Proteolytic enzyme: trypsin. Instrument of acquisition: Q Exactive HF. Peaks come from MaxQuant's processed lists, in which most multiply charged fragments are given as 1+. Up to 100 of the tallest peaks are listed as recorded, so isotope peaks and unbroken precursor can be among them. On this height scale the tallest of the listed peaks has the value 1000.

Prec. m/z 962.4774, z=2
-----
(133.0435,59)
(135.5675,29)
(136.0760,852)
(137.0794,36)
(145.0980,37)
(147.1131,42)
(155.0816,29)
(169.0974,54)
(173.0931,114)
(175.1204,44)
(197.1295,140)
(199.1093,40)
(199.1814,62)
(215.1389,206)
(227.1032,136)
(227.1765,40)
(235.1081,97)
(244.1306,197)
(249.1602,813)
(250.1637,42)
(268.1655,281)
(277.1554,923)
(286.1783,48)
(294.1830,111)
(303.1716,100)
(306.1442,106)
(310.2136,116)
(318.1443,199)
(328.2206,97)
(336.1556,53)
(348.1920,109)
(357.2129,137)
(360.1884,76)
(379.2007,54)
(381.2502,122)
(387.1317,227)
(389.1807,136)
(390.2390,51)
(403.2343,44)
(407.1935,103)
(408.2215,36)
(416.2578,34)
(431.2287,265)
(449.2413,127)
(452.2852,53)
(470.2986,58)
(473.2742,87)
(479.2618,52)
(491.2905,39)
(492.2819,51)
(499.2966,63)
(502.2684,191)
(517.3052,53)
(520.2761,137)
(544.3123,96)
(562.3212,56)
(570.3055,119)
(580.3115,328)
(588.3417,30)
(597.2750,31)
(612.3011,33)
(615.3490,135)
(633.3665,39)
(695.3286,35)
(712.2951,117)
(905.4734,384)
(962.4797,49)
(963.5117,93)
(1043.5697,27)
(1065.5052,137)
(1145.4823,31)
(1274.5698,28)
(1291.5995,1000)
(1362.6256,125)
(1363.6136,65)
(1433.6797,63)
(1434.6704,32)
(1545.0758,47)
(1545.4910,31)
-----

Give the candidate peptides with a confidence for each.
YLLTAAPEC(+57.02)PLDTANFK
Match probability: 0.99

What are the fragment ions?
m/z 133.04: imm. C(cam)
m/z 136.08: imm. Y
m/z 137.08: imm. Y 13C
m/z 145.10: int. TA-CO
m/z 147.11: y1
m/z 155.08: int. TA-H2O
m/z 169.10: int. AP
m/z 173.09: int. TA
m/z 197.13: int. LT-H2O
m/z 199.11: int. PE-CO
m/z 199.18: int. LL-CO
m/z 215.14: int. LT
m/z 227.10: int. PE
m/z 227.18: int. LL
m/z 244.13: int. TAA
m/z 249.16: a2
m/z 250.16: a2 13C
m/z 268.17: int. LTA-H2O
m/z 277.16: b2
m/z 286.18: int. LTA
m/z 294.18: y2
m/z 357.21: int. LTAA
m/z 387.13: int. PEC(+57.02)
m/z 390.24: b3
m/z 408.22: y3
m/z 473.27: b4-H2O
m/z 479.26: y4
m/z 491.29: b4
m/z 544.31: b5-H2O
m/z 562.32: b5
m/z 580.31: y5
m/z 597.28: int. PEC(+57.02)PL
m/z 612.30: int. PLDTAN
m/z 615.35: b6-H2O
m/z 633.37: b6
m/z 695.33: y6
m/z 712.30: int. PEC(+57.02)PLD
m/z 905.47: y8
m/z 962.48: precursor 2+
m/z 1065.51: y9
m/z 1274.57: y11-NH3
m/z 1291.60: y11
m/z 1362.63: y12
m/z 1433.68: y13

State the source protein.
chitinase (SMACR_05265, A0A8S9A6J5), residues 205 to 221.

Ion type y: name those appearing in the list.
y1, y2, y3, y4, y5, y6, y8, y9, y11, y12 and y13.

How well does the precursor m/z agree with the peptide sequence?
With a calculated m/z of 962.4797, the error comes to -2.4 ppm.

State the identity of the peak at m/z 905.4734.
The annotation at m/z 905.4734 is y8, which stands for the last 8 residues (PLDTANFK), charge 1+.